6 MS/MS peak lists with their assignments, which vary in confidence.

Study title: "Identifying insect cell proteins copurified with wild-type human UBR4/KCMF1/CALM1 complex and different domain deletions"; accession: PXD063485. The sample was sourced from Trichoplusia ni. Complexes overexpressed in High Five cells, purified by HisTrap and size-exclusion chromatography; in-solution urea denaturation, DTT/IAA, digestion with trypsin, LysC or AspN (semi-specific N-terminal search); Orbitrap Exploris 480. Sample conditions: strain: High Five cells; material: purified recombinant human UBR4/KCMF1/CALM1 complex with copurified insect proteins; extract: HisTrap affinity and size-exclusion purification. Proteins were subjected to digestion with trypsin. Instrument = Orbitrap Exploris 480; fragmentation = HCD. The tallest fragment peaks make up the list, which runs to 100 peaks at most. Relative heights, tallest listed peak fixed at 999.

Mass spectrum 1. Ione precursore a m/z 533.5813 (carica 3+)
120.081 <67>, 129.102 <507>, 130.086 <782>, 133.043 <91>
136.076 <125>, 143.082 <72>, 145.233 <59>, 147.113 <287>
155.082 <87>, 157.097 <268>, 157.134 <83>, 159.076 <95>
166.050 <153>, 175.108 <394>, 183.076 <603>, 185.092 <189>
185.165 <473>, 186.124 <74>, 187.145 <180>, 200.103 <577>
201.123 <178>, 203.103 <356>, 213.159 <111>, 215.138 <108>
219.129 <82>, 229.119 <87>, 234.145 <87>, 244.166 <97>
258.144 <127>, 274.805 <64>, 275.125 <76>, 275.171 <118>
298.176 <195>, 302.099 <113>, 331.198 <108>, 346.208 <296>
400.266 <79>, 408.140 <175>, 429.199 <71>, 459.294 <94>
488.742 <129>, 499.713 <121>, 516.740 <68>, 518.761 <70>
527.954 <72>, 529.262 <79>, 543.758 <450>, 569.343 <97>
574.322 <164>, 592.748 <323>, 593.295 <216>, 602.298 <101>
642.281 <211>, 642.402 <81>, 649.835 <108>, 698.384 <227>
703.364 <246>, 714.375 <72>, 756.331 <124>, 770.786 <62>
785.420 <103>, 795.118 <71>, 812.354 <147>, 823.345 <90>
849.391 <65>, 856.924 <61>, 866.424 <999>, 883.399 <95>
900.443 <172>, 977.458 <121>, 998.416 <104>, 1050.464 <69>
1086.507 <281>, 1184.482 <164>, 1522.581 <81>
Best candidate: TTLVGEDAGKES[Phospho]PSK (fairly confident, 95%)
Formula: C63H108N17O29P
Precursor error: -1.0 ppm
Explained intensity: 44%
Protein: RE1-silencing transcription factor-like isoform X4 (LOC113493546, A0A7E5VGK3)
Position in protein: 1006-1020
Annotation: 129.102 y1-H2O, 130.086 y1-NH3, 147.113 y1, 157.097 y3-H2O^2, 175.108 a2, 185.092 b2-H2O, 203.103 b2, 234.145 y2, 298.176 b3-H2O, 302.099 int(GED), 331.198 y3, 499.713 y9^2, 529.262 y5-H3PO4, 543.758 y11-H3PO4^2, 592.748 y11^2, 593.295 y12-H3PO4^2, 642.281 y12^2, 649.835 y13-H3PO4^2, 714.375 y7-H3PO4, 785.420 y8-H3PO4, 812.354 y7, 883.399 y8, 900.443 y9-H3PO4, 998.416 y9, 1086.507 y11-H3PO4, 1184.482 y11

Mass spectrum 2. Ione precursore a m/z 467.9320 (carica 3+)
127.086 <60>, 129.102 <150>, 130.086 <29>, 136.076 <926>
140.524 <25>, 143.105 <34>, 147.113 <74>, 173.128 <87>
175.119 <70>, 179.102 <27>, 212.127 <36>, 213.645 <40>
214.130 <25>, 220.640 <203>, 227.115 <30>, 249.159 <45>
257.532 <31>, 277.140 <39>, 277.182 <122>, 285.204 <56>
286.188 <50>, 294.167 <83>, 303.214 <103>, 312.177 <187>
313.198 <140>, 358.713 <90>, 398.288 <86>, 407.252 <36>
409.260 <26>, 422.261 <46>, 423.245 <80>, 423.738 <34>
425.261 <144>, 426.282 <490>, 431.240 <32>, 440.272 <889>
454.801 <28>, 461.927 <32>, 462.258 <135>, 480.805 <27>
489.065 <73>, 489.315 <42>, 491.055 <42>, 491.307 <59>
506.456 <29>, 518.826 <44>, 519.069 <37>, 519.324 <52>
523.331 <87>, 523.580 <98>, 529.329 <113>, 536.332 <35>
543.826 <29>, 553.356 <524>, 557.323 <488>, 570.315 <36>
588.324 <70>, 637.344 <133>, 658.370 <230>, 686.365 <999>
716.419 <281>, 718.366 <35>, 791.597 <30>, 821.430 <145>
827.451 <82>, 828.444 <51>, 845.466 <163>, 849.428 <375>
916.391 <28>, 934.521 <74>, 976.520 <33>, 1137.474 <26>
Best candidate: [Carbamidomethyl]-RVLMEYIHRK (fairly confident, 90%)
Formula: C62H104N20O15S
Precursor error: +2.2 ppm
Explained intensity: 80%
Protein: Ribosomal protein L19 (LOC113496638, A0A7E5VTX2)
Position in protein: 136-145
Annotation: 129.102 y1-H2O, 130.086 y1-NH3, 136.076 imm Y, 147.113 y1, 212.127 y3-NH3^2, 213.645 b3^2, 214.130 b1, 220.640 y3^2, 277.182 y4^2, 285.204 a2, 286.188 y2-NH3, 294.167 int(HR), 303.214 y2, 313.198 b2, 358.713 y5^2, 398.288 a3, 407.252 int(IHR), 409.260 b3-NH3, 422.261 y3-H2O, 423.245 y3-NH3, 426.282 b3, 440.272 y3, 461.927 parent-H2O^3, 462.258 parent-NH3^3, 529.329 a4, 536.332 y4-NH3, 553.356 y4, 557.323 b4, 570.315 int(YIHR), 658.370 a5, 686.365 b5, 716.419 y5, 821.430 a6, 827.451 y6-H2O, 828.444 y6-NH3, 845.466 y6, 849.428 b6

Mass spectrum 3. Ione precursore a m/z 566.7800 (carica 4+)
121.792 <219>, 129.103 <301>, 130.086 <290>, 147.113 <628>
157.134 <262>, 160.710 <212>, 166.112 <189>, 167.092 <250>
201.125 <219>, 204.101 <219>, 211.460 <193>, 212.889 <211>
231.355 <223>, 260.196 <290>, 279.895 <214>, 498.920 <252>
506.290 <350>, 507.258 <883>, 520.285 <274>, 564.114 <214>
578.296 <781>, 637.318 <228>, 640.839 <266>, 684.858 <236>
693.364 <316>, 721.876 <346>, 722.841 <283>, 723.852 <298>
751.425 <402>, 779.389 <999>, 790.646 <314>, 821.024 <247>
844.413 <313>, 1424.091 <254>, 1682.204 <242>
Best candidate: [Carbamidomethyl]-LADLLRYHTSASGDEAC[Carbamidomethyl]SLK (doubtful, 30%) or LADLLRYH[Carbamidomethyl]TSASGDEAC[Carbamidomethyl]SLK (doubtful, 5%) or other (leaning, 65%)
Same sequence; the site is what is uncertain.
Annotation for the first candidate: 129.103 y1-H2O, 130.086 y1-NH3, 147.113 y1, 201.125 int(SL), 260.196 y2, 507.258 y4, 520.285 b8^2, 578.296 y5, 640.839 b11-H2O^2, 684.858 b12-NH3^2, 693.364 b12^2, 721.876 b13^2, 779.389 b14^2

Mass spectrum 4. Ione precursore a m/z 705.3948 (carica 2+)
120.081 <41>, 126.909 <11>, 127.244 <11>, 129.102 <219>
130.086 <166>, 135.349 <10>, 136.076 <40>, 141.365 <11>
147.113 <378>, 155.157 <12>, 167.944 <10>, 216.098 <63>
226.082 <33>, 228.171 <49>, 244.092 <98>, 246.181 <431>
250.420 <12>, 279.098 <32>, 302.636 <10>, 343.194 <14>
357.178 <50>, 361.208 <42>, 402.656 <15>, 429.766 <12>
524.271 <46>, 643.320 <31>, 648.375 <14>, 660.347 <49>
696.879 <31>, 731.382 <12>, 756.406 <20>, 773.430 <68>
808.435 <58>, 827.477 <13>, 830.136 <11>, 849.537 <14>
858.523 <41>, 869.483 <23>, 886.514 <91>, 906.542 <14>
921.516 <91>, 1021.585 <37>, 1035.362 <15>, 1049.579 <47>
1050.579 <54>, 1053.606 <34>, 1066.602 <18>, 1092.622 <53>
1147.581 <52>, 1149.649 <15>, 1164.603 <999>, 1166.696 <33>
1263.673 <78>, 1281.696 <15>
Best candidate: NELFRLIYDVK (confident, 99%)
Formula: C66H104N16O18
Precursor error: +2.5 ppm
Explained intensity: 89%
Protein: 40S ribosomal protein S4 (LOC113495374, A0A7E5VNH5)
Position in protein: 96-106
Termini: one end was not made by the enzyme
Annotation: 120.081 imm F, 129.102 y1-H2O, 130.086 y1-NH3, 136.076 imm Y, 147.113 y1, 216.098 a2, 226.082 b2-H2O, 228.171 y2-H2O, 244.092 b2, 246.181 y2, 279.098 int(YD), 343.194 y3-H2O, 357.178 b3, 361.208 y3, 524.271 y4, 643.320 b5-NH3, 648.375 y10^2, 660.347 b5, 696.879 parent-NH3^2, 756.406 b6-NH3, 773.430 b6, 858.523 a7, 869.483 b7-NH3, 886.514 b7, 906.542 y7, 1021.585 a8, 1049.579 b8, 1050.579 b8 iso1, 1053.606 y8, 1147.581 b9-NH3, 1164.603 b9, 1166.696 y9, 1263.673 b10

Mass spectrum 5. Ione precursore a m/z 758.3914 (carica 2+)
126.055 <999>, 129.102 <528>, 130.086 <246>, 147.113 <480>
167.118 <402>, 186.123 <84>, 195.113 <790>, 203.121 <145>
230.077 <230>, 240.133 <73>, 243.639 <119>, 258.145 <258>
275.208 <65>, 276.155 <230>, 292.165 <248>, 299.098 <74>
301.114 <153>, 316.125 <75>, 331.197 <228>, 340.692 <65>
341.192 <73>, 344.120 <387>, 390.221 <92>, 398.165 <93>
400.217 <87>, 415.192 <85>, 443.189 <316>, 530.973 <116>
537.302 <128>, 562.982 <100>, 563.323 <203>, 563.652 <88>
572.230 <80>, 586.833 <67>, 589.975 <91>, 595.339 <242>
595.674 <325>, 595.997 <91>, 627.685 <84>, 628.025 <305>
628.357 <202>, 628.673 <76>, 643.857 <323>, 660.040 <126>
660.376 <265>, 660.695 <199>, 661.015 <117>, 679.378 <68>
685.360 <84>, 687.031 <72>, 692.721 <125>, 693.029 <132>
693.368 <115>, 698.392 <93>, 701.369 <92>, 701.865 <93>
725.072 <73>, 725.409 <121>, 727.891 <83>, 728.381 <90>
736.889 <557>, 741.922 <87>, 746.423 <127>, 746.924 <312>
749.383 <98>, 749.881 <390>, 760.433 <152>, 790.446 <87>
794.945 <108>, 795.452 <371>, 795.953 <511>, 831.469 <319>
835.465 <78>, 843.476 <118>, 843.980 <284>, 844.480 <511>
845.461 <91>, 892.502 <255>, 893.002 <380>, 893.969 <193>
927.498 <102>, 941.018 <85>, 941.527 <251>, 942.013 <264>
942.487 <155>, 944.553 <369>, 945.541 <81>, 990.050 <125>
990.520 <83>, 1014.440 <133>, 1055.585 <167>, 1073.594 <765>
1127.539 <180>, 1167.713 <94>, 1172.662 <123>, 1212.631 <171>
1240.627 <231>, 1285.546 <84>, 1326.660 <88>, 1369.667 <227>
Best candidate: [Carbamyl]-ADNVEIARQSIEK (fairly confident, 85%) or other (doubtful, 15%)
Formula: C62H106N20O24
Precursor error: -0.4 ppm
Explained intensity: 34%
Protein: Kinesin-like protein KIF20B isoform X1 (LOC113499871, A0A7E5W7P1)
Position in protein: 1175-1187
Annotation: 129.102 y1-H2O, 130.086 y1-NH3, 147.113 y1, 230.077 b2, 258.145 y2-H2O, 276.155 y2, 316.125 a3, 344.120 b3, 415.192 a4, 443.189 b4, 537.302 y9^2, 572.230 b5, 586.833 y10^2, 643.857 y11^2, 701.369 y12^2, 701.865 y12^2 iso1, 749.383 parent-H2O^2, 749.881 parent-NH3^2, 760.433 y6, 831.469 y7, 944.553 y8, 1055.585 y9-H2O, 1073.594 y9, 1127.539 b10, 1172.662 y10, 1212.631 a11, 1240.627 b11, 1369.667 b12

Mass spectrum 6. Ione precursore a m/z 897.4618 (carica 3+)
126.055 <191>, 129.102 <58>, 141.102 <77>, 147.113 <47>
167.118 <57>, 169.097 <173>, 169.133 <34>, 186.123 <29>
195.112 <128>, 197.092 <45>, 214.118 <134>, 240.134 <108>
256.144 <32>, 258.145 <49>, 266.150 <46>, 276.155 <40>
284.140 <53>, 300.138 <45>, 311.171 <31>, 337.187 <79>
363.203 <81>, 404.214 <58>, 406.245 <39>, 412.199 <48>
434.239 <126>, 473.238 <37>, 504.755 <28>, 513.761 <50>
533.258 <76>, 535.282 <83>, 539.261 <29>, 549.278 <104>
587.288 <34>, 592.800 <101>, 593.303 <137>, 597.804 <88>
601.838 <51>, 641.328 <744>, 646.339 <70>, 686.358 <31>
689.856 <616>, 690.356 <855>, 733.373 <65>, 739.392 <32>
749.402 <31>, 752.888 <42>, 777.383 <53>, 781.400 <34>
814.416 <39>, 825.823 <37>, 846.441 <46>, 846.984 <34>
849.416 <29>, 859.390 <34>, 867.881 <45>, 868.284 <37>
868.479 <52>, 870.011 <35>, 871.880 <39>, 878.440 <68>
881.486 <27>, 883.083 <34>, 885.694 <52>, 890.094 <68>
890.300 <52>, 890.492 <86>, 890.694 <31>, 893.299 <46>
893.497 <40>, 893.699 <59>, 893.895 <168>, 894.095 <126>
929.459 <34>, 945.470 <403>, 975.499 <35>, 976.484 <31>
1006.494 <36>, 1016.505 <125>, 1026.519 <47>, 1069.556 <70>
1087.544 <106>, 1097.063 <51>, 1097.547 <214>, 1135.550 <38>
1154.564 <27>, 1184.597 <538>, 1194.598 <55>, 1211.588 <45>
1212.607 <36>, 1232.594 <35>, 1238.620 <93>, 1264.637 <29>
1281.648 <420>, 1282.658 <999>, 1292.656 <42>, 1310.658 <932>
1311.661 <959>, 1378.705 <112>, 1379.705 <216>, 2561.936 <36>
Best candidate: VNPWQVRGGSTGAPPPAAPAMIEQEK selected as M+2 (confident, 99%)
Formula: C118H186N34O36S
Explained intensity: 75%
Protein: La-related protein 1-like (LOC113508673, A0A7E5X2W4)
Position in protein: 153-178
Annotation: 129.102 y1-H2O, 141.102 int(AP-CO), 147.113 y1, 167.118 int(PP-CO), 169.097 int(AP), 186.123 a2, 195.112 int(PP), 197.092 b2-NH3, 214.118 b2, 240.134 int(PAA), 256.144 int(PW-CO), 258.145 y2-H2O, 266.150 int(APP), 276.155 y2, 284.140 int(PW), 300.138 int(PAM), 311.171 b3, 337.187 int(PPAA), 363.203 int(APPP), 404.214 y3, 412.199 int(PWQ), 434.239 int(PPPAA), 473.238 y8^2, 533.258 y4, 539.261 int(PAAPAM), 592.800 y11^2, 593.303 y11^2 iso1, 641.328 y12^2, 646.339 y5, 689.856 y13^2, 690.356 y13^2 iso1, 752.888 b15^2, 777.383 y6, 945.470 y8, 1016.505 y9, 1069.556 b22-H2O^2, 1087.544 y10, 1184.597 y11, 1281.648 y12, 1282.658 a13, 1292.656 b13-H2O, 1310.658 b13, 1311.661 b13 iso1, 1378.705 y13, 1379.705 y13 iso1